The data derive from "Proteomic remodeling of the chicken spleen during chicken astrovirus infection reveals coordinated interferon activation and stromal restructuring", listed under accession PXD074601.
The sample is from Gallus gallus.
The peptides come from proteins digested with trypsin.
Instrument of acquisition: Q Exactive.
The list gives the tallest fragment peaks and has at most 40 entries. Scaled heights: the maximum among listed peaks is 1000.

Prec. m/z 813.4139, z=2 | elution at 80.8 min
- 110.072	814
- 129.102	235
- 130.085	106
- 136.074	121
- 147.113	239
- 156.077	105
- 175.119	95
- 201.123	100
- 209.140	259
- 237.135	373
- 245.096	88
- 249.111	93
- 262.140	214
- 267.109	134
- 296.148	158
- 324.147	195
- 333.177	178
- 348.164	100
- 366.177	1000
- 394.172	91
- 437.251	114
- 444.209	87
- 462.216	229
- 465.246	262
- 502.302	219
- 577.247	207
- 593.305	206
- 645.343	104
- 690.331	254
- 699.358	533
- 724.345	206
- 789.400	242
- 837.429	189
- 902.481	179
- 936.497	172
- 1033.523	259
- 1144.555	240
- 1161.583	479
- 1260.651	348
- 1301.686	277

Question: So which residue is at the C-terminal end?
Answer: K (lysine).

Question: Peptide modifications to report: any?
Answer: No, none.

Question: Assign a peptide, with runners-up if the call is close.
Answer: VEHVQMIVLDEADK [99%]

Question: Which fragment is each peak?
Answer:
| m/z | ion |
|---|---|
| 147.113 | y1 |
| 262.140 | y2 |
| 333.177 | y3 |
| 462.216 | y4 |
| 577.247 | y5 |
| 690.331 | y6 |
| 789.400 | y7 |
| 902.481 | y8 |
| 1033.523 | y9 |
| 1161.583 | y10 |
| 1260.651 | y11 |
| 699.358 | y12++ |
| 366.177 | b3 |
| 465.246 | b4 |
| 593.305 | b5 |
| 724.345 | b6 |
| 837.429 | b7 |
| 936.497 | b8 |
| 129.102 | y1-H2O |
| 130.085 | y1-NH3 |
| 444.209 | y4-H2O |
| 1144.555 | y10-NH3 |
| 348.164 | b3-H2O |
| 201.123 | a2 |
| 437.251 | a4 |
| 209.140 | HV-CO internal |
| 237.135 | HV internal |
| 267.109 | EH internal |
| 110.072 | imm. H |